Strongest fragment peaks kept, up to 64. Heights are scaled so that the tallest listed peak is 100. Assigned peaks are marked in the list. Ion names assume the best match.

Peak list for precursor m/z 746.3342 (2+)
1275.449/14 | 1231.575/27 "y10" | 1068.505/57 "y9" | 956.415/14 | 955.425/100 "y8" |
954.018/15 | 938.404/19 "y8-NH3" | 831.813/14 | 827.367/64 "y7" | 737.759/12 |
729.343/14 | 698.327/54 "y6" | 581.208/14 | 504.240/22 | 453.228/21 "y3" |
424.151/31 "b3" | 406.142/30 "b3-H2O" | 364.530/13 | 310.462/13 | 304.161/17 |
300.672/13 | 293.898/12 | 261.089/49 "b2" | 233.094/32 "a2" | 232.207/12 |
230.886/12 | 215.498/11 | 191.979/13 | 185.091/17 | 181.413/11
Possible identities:
1. EMYLQESSAFMR 99%
Modified residues: none
Calculated monoisotopic mass: 1490.6534 Da
Bond coverage: 6 of 11
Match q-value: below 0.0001
From protein: Putative exocyst complex component sec3 protein (CTHT_0043330, G0S8T7)
Residues: 813-824
Neutral mass: 1490.654 Da
Order not shown by the fragments: E1-M2, S7-A9, F10-R12

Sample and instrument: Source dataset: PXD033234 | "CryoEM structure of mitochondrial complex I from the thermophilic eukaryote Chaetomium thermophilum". This one is from Thermochaetoides thermophila. Conditions of this sample: material: purified mitochondrial complex I. The peptides result from digestion with trypsin. Which instrument and fragmentation? Orbitrap Fusion Lumos and HCD.